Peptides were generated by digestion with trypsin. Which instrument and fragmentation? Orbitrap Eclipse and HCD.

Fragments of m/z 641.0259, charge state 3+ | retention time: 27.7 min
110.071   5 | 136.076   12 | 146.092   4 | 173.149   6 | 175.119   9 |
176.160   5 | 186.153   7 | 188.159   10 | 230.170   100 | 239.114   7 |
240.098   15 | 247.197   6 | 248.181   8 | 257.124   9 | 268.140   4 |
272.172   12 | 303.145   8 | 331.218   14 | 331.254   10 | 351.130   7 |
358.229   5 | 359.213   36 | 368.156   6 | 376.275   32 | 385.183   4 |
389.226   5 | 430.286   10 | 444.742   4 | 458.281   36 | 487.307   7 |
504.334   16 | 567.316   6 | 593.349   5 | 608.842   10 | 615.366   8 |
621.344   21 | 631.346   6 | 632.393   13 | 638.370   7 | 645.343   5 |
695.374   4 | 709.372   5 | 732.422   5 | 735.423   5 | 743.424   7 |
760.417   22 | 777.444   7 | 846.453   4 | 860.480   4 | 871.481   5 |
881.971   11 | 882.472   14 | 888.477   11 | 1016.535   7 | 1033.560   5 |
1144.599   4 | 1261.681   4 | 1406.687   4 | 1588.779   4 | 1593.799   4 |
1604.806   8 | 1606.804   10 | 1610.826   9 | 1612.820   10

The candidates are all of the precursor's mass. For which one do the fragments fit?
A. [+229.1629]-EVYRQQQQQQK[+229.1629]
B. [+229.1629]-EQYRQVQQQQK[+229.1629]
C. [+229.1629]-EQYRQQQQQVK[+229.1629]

[+229.1629]-EVYRQQQQQQK[+229.1629] (A). b and y ion matches: 11 for A, 7 for B and 2 for C.

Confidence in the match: very high
Matched peaks:
- 230.170: cleaved tag
- 458.281: b2+
- 359.213: b1+
- 376.275: y1+
- 760.417: b4-NH3+
- 621.344: b3+
- 504.334: y2+
- 331.218: a1+
- 632.393: y3+
- 136.076: imm(Y)
- 888.477: b5-NH3+
- 430.286: a2+
- 257.124: internal QQ
- 615.366: y3-NH3+
- 777.444: b4+
- 743.424: y4-NH3+
- 487.307: y2-NH3+
- 1016.535: b6-NH3+
- 1033.560: b6+
- 593.349: a3+
- 709.372: b9++
- 389.226: b4++
- 871.481: y5-NH3+
- 645.343: b8++
- 1144.599: b7-NH3+
- 444.742: b5-NH3++
- 385.183: internal QQQ